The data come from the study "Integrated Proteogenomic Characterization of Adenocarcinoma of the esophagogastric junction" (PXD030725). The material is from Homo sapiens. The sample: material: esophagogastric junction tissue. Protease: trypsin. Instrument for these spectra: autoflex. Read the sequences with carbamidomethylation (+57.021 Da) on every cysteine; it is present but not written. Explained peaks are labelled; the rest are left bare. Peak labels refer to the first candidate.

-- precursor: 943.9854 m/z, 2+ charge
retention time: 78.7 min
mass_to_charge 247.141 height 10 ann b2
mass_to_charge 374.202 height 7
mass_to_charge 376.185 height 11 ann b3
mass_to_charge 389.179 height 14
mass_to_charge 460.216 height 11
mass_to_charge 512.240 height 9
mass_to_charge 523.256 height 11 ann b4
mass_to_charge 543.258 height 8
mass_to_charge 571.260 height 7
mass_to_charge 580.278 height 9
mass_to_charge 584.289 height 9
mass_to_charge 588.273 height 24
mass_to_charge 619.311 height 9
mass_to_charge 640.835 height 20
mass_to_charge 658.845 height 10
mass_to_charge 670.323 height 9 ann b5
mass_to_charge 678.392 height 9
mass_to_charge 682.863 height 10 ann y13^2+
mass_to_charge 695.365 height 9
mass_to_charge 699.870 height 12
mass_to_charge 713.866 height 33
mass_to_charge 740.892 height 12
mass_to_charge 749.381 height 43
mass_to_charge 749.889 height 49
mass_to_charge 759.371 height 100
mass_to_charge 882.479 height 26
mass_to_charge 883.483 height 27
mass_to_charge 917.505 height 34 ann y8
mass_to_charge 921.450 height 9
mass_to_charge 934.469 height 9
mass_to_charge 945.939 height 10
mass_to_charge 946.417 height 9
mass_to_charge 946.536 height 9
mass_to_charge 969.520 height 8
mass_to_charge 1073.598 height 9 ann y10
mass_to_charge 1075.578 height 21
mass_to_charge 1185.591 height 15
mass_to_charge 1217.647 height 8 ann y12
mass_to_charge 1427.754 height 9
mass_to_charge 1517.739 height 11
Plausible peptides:
1) FVEFFGSGVSQLSIVDR	0.90
Intensity explained: 15%
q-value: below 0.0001
Protein match: Iron-responsive element-binding protein 2 (IREB2, P48200)
Taxon: Homo sapiens
Precursor neutral mass: 1885.956 Da